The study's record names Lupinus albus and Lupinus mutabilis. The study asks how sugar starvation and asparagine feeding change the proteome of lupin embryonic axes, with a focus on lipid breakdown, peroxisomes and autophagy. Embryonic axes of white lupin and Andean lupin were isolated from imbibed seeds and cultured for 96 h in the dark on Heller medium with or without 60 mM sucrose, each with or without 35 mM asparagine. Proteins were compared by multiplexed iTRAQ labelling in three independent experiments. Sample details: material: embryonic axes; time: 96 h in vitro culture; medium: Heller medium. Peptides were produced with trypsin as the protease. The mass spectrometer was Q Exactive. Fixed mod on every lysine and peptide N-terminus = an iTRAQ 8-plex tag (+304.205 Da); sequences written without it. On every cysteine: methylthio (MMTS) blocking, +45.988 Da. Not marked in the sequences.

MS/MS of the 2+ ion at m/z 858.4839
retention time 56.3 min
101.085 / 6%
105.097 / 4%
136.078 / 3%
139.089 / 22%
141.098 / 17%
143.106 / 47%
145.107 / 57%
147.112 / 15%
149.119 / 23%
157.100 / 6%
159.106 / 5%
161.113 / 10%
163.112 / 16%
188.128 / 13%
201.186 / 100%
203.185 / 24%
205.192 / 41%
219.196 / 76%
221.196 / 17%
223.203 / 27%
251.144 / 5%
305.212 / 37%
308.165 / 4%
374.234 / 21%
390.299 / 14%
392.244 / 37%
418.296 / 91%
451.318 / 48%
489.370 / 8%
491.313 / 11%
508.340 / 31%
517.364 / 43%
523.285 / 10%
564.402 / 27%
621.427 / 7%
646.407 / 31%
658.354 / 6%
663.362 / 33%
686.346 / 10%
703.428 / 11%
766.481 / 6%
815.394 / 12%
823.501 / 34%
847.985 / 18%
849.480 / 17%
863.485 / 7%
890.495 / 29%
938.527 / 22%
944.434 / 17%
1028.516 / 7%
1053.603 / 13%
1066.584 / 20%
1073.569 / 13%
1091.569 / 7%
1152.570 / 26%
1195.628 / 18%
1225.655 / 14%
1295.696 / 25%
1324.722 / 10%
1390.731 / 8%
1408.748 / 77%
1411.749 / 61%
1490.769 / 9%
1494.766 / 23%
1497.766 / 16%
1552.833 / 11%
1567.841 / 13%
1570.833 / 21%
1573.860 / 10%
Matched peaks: 451.32 is y1, 564.40 is y2, 1053.60 is y7, 1225.66 is y9, 1324.72 is y10, 392.24 is b1, 491.31 is b2, 663.36 is b4, 863.49 is b6, 1152.57 is b9, 849.48 is prec-H2O 2+, 305.21 is intact tag
Putative peptide: SVGDLSSSDLK
Conf.: 0.99
Alternative assignments: -
Molecular formula: C59[13C]14H126N18[15N]2O26 | Theoretical neutral mass: 1714.9563 Da | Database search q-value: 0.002 | Neutral mass: 1714.953 Da | Order taken from the database: G3-D4, L5-S6, S7-D9
Probably mixed in: SMYEEMTSK [z=2] - 523.29 is b2, 686.35 is b3, 815.39 is b4, 944.43 is b5, 1028.52 is y6